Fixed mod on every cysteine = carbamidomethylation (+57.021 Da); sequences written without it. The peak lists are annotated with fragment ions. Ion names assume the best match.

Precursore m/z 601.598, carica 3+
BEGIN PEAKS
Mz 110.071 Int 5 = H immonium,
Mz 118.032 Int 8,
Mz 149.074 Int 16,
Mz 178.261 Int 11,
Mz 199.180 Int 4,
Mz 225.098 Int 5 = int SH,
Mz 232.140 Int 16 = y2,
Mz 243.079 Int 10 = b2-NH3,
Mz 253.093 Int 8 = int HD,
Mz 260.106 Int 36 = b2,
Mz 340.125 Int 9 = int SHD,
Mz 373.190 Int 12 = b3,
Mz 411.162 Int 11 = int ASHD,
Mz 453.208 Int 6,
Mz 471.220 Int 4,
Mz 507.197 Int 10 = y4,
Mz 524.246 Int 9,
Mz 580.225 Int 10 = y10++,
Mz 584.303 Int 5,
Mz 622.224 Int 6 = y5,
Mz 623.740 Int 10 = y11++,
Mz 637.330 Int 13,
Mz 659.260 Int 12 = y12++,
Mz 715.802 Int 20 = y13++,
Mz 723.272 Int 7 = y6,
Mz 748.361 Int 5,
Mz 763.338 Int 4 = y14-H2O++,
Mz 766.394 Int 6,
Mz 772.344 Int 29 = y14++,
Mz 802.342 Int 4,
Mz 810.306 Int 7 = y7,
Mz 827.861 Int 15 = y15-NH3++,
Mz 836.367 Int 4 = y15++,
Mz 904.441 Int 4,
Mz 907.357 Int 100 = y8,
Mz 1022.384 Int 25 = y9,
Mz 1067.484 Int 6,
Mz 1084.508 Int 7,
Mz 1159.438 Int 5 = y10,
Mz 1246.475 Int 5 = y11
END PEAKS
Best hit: MQLLASHDPSTDCDGR [secure]
Monoisotopic mass: 1801.7723 Da; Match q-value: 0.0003; Protein match: SNF1 protein kinase subunit beta-1 (SIP1, P32578); Protein's organism: Saccharomyces cerevisiae; Measured neutral mass: 1801.772 Da

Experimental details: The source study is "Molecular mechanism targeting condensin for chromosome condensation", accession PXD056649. The sample under study is from Saccharomyces cerevisiae. Recorded for this sample: material: recombinant full-length Sgo1 with condensin holo-complex; treatment: BS3 crosslinking; extract: gel band, GluC then trypsin digest. Cleavage enzyme: trypsin. Recorded on Orbitrap Fusion Lumos.